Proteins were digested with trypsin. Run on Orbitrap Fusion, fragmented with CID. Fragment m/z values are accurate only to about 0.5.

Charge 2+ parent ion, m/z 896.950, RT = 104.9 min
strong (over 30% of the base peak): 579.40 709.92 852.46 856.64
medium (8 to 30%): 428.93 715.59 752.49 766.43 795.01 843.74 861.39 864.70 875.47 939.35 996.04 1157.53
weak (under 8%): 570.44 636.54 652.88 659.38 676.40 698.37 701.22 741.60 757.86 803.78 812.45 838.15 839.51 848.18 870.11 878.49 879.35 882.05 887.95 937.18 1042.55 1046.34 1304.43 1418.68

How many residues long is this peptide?
It contains 14 residues.

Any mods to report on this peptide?
Yes, this peptide has a TMT 6/10/11-plex tag on the N-terminus.

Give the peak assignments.
852.46 = b(13)++, 856.64 = b(5), 709.92 = b(10)++, 579.40 = b(8)++, 766.43 = b(11)++, 1157.53 = b(8), 795.01 = b(12)++, 741.60 = b(4), 937.18 = y(9), 887.95 = precursor-H2O++, 1042.55 = b(7), 1418.68 = b(10), 839.51 = b(5)-NH3

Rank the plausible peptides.
* [TMT6plex]-RLLEDGEDFNLGDA, 0.99

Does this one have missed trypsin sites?
The count is 1, after R1.

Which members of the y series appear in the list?
y9.

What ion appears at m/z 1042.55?
m/z 1042.55 is identified as b(7), representing the first 7 residues (RLLEDGE), charge 1+.

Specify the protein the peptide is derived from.
Keratin, type I cytoskeletal 18 (KRT18, P05783), residues 382 to 395.